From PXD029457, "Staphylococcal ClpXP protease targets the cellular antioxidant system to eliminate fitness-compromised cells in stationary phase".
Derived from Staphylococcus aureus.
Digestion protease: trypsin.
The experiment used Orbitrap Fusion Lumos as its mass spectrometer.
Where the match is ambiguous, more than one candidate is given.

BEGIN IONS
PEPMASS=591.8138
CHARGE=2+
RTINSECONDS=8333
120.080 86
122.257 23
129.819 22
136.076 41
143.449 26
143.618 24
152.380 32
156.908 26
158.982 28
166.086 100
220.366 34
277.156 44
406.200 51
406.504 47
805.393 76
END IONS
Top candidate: YLEVWNLVF, probability 0.98
Calculated mass: 1181.6121 Da
Error: +0.8 ppm
Share of listed intensity explained: 60%
Protein match: Alanine--tRNA ligase (alaS, P67010)
Organism: Staphylococcus aureus
Specificity: one end was not made by the enzyme
Order not shown by the fragments: Y1-L2, V4-N6, L7-V8
Marked peaks: 166.09 -> y_1, 277.16 -> b_2, 406.20 -> b_3, 805.39 -> b_6, 120.08 -> F immonium, 136.08 -> Y immonium